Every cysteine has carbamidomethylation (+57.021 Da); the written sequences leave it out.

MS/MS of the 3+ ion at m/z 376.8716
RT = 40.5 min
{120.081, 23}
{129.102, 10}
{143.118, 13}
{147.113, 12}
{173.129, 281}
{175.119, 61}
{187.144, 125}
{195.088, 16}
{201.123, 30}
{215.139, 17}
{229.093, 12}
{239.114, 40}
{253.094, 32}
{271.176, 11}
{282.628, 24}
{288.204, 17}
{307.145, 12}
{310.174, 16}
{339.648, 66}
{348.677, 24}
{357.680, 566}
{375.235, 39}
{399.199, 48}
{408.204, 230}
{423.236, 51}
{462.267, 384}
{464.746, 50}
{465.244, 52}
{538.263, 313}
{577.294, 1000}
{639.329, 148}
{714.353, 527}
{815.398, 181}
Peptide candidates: {"SILTHDSSIR": "99%"}
Mods: none
Calculated mass: 1127.5935 Da
Error: -0.5 ppm
Intensity explained: 84%
Backbone bonds with an ion: 8 of 9
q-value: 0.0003
Identified fragments: 173.129: a2; 175.119: y1; 187.144: LT-CO internal; 201.123: b2; 215.139: LT internal; 239.114: TH internal; 253.094: HD internal; 271.176: y2-NH3; 288.204: y2; 348.677: y6-H2O 2+; 357.680: y6 2+; 375.235: y3; 399.199: y7-H2O 2+; 408.204: y7 2+; 462.267: y4; 464.746: y8 2+; 465.244: y8 2+ 13C; 577.294: y5; 714.353: y6; 815.398: y7

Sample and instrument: The sample analysed here came from Homo sapiens. Decellularized tissue sections; ECM enriched, solubilized in 8 M urea, reduced, alkylated, Lys-C and trypsin digested; label-free nanoUPLC-MS/MS (Orbitrap), Mascot search. Digestion: trypsin. Spectra from Q Exactive.